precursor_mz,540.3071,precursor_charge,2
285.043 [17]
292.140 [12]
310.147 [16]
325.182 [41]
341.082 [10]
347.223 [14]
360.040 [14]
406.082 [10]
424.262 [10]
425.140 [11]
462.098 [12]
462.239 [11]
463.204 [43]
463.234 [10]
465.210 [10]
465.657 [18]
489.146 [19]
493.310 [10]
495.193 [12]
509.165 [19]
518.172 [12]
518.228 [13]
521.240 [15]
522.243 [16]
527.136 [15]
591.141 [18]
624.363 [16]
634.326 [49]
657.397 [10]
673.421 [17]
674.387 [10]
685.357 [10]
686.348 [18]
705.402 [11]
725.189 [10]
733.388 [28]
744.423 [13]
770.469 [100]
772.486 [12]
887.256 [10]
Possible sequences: {"TAHPNLVLSK": "99%"}
Modifications: none
Molecular formula: C48H82N14O14
Monoisotopic mass: 1078.6135 Da
Explained intensity: 44%
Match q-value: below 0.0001
Residues whose order the peaks leave open: T1-H3, L8-K10
Interpreted peaks:
285.043 [17] = ?
292.140 [12] = b3-H2O
310.147 [16] = b3
325.182 [41] = int PNL
341.082 [10] = ?
347.223 [14] = y3
360.040 [14] = ?
406.082 [10] = ?
424.262 [10] = ?
425.140 [11] = ?
462.098 [12] = ?
462.239 [11] = int HPNL
463.204 [43] = ?
463.234 [10] = ?
465.210 [10] = ?
465.657 [18] = ?
489.146 [19] = ?
493.310 [10] = ?
495.193 [12] = ?
509.165 [19] = ?
518.172 [12] = ?
518.228 [13] = ?
521.240 [15] = b5
522.243 [16] = ?
527.136 [15] = ?
591.141 [18] = ?
624.363 [16] = int PNLVLS
634.326 [49] = b6
657.397 [10] = ?
673.421 [17] = y6
674.387 [10] = ?
685.357 [10] = ?
686.348 [18] = ?
705.402 [11] = ?
725.189 [10] = ?
733.388 [28] = b7
744.423 [13] = ?
770.469 [100] = y7
772.486 [12] = ?
887.256 [10] = ?

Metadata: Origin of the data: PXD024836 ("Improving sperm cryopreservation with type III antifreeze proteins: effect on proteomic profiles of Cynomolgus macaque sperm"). Conditions of this sample: organism: Macaca fascicularis; material: sperm. The proteins had been digested by trypsin. Instrument for these spectra: timsTOF Pro.